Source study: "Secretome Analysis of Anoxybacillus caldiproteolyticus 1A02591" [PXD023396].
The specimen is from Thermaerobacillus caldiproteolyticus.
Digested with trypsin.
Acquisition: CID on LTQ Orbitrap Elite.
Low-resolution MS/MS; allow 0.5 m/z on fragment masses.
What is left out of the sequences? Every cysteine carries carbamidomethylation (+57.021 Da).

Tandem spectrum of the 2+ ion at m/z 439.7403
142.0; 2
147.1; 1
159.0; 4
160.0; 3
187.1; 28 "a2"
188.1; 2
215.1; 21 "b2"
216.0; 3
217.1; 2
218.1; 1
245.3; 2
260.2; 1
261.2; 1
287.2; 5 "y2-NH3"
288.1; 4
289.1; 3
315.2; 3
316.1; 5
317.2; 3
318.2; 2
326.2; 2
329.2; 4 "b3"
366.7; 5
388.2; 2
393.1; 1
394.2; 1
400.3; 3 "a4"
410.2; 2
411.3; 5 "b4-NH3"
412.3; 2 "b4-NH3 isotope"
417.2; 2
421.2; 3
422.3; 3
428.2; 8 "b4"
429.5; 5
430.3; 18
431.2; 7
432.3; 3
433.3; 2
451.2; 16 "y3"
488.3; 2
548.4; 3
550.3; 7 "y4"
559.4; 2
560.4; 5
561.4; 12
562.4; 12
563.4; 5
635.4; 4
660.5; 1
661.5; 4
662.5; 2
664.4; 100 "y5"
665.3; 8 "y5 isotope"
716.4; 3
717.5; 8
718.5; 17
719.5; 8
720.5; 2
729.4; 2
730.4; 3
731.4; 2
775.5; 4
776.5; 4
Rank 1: TINVFER, 80%
Precursor neutral mass: 877.466 Da